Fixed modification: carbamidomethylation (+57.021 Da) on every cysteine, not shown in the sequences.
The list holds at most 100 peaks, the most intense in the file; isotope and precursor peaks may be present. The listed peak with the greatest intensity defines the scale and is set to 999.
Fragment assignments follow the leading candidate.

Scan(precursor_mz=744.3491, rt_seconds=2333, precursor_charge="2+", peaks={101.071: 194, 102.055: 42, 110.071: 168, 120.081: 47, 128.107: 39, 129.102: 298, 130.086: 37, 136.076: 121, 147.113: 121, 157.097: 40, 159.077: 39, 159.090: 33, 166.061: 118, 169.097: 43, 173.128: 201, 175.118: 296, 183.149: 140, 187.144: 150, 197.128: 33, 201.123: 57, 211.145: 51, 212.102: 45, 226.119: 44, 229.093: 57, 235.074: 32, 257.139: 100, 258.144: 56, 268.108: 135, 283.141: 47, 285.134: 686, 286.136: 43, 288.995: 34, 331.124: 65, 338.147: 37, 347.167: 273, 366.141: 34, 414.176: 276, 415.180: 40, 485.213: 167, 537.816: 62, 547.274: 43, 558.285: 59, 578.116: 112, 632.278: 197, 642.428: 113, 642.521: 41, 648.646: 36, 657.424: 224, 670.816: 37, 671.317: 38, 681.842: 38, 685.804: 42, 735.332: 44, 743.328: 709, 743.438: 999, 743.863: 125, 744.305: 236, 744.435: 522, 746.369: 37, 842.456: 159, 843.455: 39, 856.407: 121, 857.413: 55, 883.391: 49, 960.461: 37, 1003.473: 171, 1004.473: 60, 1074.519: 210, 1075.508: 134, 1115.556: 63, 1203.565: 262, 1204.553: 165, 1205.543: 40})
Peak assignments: E immonium (102.055); H immonium (110.071); F immonium (120.081); y1 (175.118); int. IP-CO (183.149); int. IP (211.145); a2 (257.139); b2 (285.134); b2 iso1 (286.136); int. HEA (338.147); y3 (347.167); b3 (414.176); b3 iso1 (415.180); b4 (485.213); b5 (632.278); y12++ (670.816); y12++ iso1 (671.317); prec-H2O++ (735.332); y8 (856.407); y8 iso1 (857.413); y9 (1003.473); y9 iso1 (1004.473); y10 (1074.519); y11 (1203.565)
Top candidate: FHEAFIPSPDGDR, probability 99%
Chemical formula: C67H94N18O21
Monoisotopic mass: 1486.6841 Da
Explained intensity: 37%
Cleavages seen: 7 of 12
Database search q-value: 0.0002

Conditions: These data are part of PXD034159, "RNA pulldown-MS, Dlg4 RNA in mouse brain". Source species: Mus musculus. Sample conditions: material: brain lysate; extract: RNA pulldown eluate (biotin elution). Protease for the digest: trypsin. The instrument was Q Exactive HF.